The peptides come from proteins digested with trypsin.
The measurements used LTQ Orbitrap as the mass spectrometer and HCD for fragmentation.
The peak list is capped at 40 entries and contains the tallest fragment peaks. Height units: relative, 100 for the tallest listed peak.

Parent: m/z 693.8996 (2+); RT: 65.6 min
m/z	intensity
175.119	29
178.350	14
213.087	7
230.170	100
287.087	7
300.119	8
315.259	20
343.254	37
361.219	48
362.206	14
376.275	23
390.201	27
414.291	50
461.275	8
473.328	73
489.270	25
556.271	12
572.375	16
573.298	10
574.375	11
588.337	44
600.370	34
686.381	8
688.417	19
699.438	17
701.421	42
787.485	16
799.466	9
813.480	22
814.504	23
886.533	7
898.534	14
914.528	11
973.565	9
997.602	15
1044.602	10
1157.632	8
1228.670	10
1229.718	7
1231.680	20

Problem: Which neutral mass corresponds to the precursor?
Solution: Using (m/z − 1.00728) × 2, the mass is 1385.785 Da.

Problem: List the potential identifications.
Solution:
1) [+229.1629]-C[+57.0215]VVILPDSVR, probability 99%

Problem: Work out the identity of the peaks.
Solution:
230.17 tag ion
361.22 y3
588.34 b3
701.42 b4
175.12 y1
390.20 b1
489.27 b2
814.50 b5
997.60 y9
362.21 a1
898.53 y8
556.27 y5-NH3
573.30 y5
799.47 y7
300.12 PDS internal
686.38 y6
461.28 a2